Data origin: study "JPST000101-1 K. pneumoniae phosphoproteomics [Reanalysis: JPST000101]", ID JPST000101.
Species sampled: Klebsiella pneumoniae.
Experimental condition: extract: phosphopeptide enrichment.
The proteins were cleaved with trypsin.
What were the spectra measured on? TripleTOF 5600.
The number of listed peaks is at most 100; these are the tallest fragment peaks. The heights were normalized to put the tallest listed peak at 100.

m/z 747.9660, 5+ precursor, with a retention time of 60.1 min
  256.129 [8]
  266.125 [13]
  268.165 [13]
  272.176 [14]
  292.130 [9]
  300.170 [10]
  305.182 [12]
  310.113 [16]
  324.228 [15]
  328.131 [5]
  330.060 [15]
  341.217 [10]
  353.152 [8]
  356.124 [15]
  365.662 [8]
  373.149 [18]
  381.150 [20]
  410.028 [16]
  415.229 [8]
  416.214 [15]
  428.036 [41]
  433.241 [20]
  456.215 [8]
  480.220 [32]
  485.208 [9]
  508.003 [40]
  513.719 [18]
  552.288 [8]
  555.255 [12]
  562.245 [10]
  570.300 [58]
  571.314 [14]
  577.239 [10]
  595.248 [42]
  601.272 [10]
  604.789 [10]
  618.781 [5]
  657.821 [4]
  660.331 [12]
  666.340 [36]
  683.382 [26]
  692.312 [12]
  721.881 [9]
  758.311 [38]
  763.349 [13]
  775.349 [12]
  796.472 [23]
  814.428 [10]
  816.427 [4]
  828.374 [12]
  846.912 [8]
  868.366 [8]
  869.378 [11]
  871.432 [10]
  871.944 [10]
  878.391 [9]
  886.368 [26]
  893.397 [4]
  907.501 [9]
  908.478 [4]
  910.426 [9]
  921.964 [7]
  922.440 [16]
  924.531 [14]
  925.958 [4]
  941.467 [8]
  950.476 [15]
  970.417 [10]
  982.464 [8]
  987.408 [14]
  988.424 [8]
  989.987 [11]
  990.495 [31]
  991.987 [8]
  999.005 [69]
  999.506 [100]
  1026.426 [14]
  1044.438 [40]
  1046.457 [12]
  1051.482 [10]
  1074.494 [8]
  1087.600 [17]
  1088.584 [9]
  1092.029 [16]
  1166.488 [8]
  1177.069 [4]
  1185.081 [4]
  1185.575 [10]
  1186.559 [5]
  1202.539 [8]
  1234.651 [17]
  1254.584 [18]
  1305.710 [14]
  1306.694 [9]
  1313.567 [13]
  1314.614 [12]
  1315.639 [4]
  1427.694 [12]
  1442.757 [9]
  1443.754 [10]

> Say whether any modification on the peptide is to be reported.
Yes, record deamidation on N1.

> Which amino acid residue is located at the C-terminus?
The residue is lysine (K).

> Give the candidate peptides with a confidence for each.
N[Deamidated]GHAVDYQTGPIIWGEPGTNGQHAFYQLIHQGTK - 0.98

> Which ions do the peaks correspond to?
mz,ion
999.506,y18++ isotope
999.005,y18++
570.300,y5
595.248,b6
1044.438,b10
758.311,b7
666.340,y18+++
480.220,b5
990.495,y18-NH3++
683.382,y6
886.368,b8
796.472,y7
433.241,y4
381.150,b4
373.149,int(WGE)
1254.584,b12
513.719,b10-H2O++
1234.651,y10
1087.600,y9
310.113,b3
1092.029,y20++
950.476,y17++
416.214,y4-NH3
324.228,int(PII)
1305.710,y11
924.531,y8
987.408,b9
1026.426,b10-H2O
272.176,int(IW-CO)
266.125,int(QH)
268.165,int(GPI)
1046.457,b20-NH3++
555.255,int(PGTNGQ)
305.182,y3
989.987,y18-H2O++
871.432,y15++
562.245,b11-H2O++
577.239,b6-H2O
1443.754,y12 isotope
814.428,y14++
1185.575,y21++ isotope
300.170,int(IW)
910.426,b17-NH3++
721.881,y12++
1442.757,y12
485.208,b9-H2O++
907.501,y8-NH3
292.130,int(YQ)
415.229,y4-H2O
1074.494,b21-H2O++
868.366,b8-H2O
941.467,y17-H2O++
552.288,y5-H2O
256.129,int(TGP)
921.964,y16++
618.781,b12-H2O++
1185.081,y21++

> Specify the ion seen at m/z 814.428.
m/z 814.428 represents y14++, namely the last 14 residues (GQHAFYQLIHQGTK), charge 2+.